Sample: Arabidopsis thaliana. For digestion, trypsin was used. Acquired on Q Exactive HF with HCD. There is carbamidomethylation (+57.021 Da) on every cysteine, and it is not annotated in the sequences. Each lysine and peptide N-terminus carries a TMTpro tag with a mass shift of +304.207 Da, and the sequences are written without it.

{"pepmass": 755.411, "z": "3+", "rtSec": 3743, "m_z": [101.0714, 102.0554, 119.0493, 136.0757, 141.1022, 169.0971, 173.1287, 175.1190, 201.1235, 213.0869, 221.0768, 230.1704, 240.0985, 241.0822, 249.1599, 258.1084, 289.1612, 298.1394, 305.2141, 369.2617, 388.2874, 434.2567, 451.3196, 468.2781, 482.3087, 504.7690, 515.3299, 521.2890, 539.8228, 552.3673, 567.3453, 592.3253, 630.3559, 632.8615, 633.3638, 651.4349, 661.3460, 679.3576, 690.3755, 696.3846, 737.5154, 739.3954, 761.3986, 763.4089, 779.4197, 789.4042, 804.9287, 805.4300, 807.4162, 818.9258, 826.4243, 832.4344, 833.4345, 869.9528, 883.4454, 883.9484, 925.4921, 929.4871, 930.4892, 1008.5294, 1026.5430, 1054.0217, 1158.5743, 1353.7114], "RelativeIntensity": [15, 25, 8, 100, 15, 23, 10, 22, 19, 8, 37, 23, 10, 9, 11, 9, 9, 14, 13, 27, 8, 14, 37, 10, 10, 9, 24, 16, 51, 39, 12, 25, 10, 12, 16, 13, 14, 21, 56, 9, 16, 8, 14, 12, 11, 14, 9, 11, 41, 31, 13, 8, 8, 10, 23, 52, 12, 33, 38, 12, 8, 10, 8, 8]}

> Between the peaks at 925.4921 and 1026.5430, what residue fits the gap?
It works out to 101.0509, which fits threonine (T) (residue mass 101.0477).

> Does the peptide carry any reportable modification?
Yes, specifically deamidation on N3.

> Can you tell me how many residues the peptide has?
15 residues.

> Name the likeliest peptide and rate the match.
YVN(deam)GSVTVETEEVTK (confidence 0.98)

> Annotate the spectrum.
451.3196 [y1], 552.3673 [y2], 651.4349 [y3], 763.4089 [y11^2], 468.2781 [b1], 567.3453 [b2], 739.3954 [b4], 826.4243 [b5], 925.4921 [b6], 1026.5430 [b7], 1008.5294 [b7-18], 102.0554 [imm E], 136.0757 [imm Y], 305.2141 [tag ion]

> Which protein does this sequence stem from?
Protein ACTIVITY OF BC1 COMPLEX KINASE 8, chloroplastic (ABC1K8, Q93Y08), residues 113 to 127 (other genes whose proteins hold it: 1).

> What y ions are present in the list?
y1, y2, y3 and y11.

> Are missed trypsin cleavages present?
It has none.

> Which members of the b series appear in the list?
b1, b2, b4, b5, b6 and b7.